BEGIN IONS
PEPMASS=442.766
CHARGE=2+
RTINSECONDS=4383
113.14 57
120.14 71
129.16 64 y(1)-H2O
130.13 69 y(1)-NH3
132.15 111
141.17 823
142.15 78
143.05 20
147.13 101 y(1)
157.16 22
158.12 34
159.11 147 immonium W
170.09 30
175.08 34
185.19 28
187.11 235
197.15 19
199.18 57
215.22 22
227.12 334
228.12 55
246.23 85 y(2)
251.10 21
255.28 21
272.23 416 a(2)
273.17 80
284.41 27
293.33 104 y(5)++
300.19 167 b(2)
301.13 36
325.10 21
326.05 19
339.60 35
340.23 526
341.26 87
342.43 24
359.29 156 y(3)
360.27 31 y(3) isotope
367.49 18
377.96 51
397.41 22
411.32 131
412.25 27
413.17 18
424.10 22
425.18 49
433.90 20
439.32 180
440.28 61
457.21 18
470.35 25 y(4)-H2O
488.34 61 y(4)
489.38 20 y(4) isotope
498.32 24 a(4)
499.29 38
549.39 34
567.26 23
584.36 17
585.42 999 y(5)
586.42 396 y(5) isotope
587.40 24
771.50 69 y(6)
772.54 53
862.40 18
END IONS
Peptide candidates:
1. LWPELVK: confident, 99%
Formula: C44H69N9O10; Calculated mass: 883.5167 Da; Bond coverage: 6 of 6; Order not fixed by the main ion series: none

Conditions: Digestion: trypsin. The measurements used Orbitrap Fusion as the mass spectrometer and HCD for fragmentation. The fragment scans are low resolution (about ±0.5 m/z).